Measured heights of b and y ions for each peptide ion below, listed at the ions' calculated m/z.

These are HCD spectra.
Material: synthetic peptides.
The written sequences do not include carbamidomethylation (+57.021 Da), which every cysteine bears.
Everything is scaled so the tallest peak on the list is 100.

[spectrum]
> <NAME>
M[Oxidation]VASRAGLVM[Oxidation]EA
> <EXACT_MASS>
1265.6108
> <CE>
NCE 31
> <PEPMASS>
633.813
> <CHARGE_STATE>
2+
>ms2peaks
| 1119.583 | 5 | = y11
| 1048.528 | 30 | = b10
| 1020.514 | 71 | = y10
| 949.477 | 35 | = y9
| 901.492 | 100 | = b9
| 862.445 | 7 | = y8
| 802.424 | 74 | = b8
| 689.340 | 11 | = b7
| 632.318 | 9 | = b6
| 589.289 | 11 | = b11^2
| 561.281 | 11 | = b5
| 524.768 | 53 | = b10^2
| 475.242 | 4 | = y9^2
| 465.201 | 13 | = y4
| 451.250 | 35 | = b9^2
| 401.716 | 18 | = b8^2
| 366.133 | 78 | = y3
| 345.174 | 5 | = b7^2
| 318.148 | 30 | = b3
| 247.111 | 64 | = b2
| 219.098 | 9 | = y2

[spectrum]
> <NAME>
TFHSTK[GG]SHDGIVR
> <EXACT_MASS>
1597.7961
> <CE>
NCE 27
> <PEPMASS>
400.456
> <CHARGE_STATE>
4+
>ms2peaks
| 783.411 | 24 | = y7
| 696.379 | 11 | = y6
| 675.847 | 8 | = y11^2
| 607.318 | 82 | = y10^2
| 563.802 | 21 | = y9^2
| 559.320 | 54 | = y5
| 513.278 | 20 | = y8^2
| 499.923 | 73 | = y12^3
| 450.901 | 100 | = y11^3
| 444.293 | 58 | = y4
| 392.209 | 34 | = y7^2
| 387.271 | 10 | = y3
| 385.844 | 8 | = b9^3
| 348.693 | 12 | = y6^2
| 274.187 | 34 | = y2
| 249.123 | 5 | = b2
| 175.119 | 27 | = y1

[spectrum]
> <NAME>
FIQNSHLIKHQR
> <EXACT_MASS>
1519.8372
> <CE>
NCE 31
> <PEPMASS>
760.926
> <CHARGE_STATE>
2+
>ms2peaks
| 1346.733 | 12 | = b11
| 1260.692 | 43 | = y10
| 1132.633 | 47 | = y9
| 1081.615 | 20 | = b9
| 1018.590 | 44 | = y8
| 953.520 | 39 | = b8
| 931.558 | 56 | = y7
| 840.436 | 40 | = b7
| 794.500 | 64 | = y6
| 727.352 | 29 | = b6
| 687.392 | 37 | = y11^2
| 681.415 | 71 | = y5
| 630.850 | 74 | = y10^2
| 590.293 | 13 | = b5
| 568.331 | 100 | = y4
| 566.820 | 28 | = y9^2
| 509.799 | 11 | = y8^2
| 503.261 | 6 | = b4
| 466.283 | 11 | = y7^2
| 440.236 | 90 | = y3
| 389.218 | 29 | = b3
| 303.178 | 33 | = y2
| 261.160 | 21 | = b2
| 175.119 | 32 | = y1

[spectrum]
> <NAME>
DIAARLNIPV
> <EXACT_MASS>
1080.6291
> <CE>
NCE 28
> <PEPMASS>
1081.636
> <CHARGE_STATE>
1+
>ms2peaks
| 966.609 | 100 | = y9
| 964.557 | 3 | = b9
| 867.505 | 28 | = b8
| 853.525 | 4 | = y8
| 782.488 | 3 | = y7
| 754.421 | 11 | = b7
| 640.378 | 3 | = b6
| 527.294 | 11 | = b5
| 300.155 | 5 | = b3
| 215.139 | 3 | = y2

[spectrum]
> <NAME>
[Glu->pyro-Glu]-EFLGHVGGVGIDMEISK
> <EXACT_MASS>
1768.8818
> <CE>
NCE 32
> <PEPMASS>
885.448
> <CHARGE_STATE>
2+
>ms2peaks
| 1536.752 | 6 | = b15
| 1511.789 | 5 | = y15
| 1423.667 | 23 | = b14
| 1294.625 | 8 | = b13
| 1204.624 | 21 | = y12
| 1163.584 | 30 | = b12
| 1105.556 | 48 | = y11
| 1048.557 | 18 | = b11
| 991.513 | 3 | = y9
| 935.473 | 15 | = b10
| 892.444 | 16 | = y8
| 878.452 | 25 | = b9
| 835.423 | 4 | = y7
| 779.383 | 15 | = b8
| 756.398 | 5 | = y15^2
| 722.339 | 25 | = y6
| 699.856 | 8 | = y14^2
| 671.345 | 9 | = y13^2
| 665.341 | 39 | = b6
| 607.312 | 25 | = y5
| 566.272 | 100 | = b5
| 476.271 | 14 | = y4
| 347.229 | 25 | = y3
| 234.145 | 58 | = y2
| 147.113 | 26 | = y1

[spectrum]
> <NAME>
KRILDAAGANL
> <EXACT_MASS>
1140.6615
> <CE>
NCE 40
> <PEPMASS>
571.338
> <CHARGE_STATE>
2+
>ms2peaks
| 1010.574 | 16 | = b10
| 896.531 | 34 | = b9
| 825.494 | 67 | = b8
| 768.473 | 30 | = b7
| 697.436 | 44 | = b6
| 626.398 | 100 | = b5
| 511.371 | 17 | = b4
| 448.769 | 9 | = b9^2
| 413.251 | 15 | = b8^2
| 398.287 | 3 | = b3
| 384.740 | 9 | = b7^2
| 349.221 | 17 | = b6^2
| 313.703 | 5 | = b5^2
| 285.203 | 14 | = b2
| 246.145 | 25 | = y2
| 132.102 | 18 | = y1

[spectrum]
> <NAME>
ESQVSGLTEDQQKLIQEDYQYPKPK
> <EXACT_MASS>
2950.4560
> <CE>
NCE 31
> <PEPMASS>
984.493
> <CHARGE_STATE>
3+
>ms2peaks
| 1649.890 | 10 | = y13
| 1521.795 | 27 | = y12
| 1411.714 | 1 | = y24^2
| 1408.711 | 37 | = y11
| 1304.169 | 25 | = y22^2
| 1302.581 | 3 | = b12
| 1295.627 | 54 | = y10
| 1254.635 | 100 | = y21^2
| 1211.118 | 44 | = y20^2
| 1182.608 | 14 | = y19^2
| 1167.568 | 27 | = y9
| 1126.066 | 35 | = y18^2
| 1075.542 | 13 | = y17^2
| 1038.526 | 23 | = y8
| 1011.021 | 15 | = y16^2
| 953.507 | 15 | = y15^2
| 923.499 | 37 | = y7
| 889.478 | 4 | = y14^2
| 825.448 | 10 | = y13^2
| 802.394 | 4 | = b8
| 760.435 | 10 | = y6
| 704.859 | 3 | = y11^2
| 701.346 | 6 | = b7
| 648.317 | 4 | = y10^2
| 632.377 | 30 | = y5
| 588.262 | 6 | = b6
| 531.241 | 6 | = b5
| 469.313 | 92 | = y4
| 444.209 | 20 | = b4
| 372.261 | 7 | = y3
| 345.140 | 68 | = b3
| 244.166 | 66 | = y2
| 217.082 | 7 | = b2
| 147.113 | 4 | = y1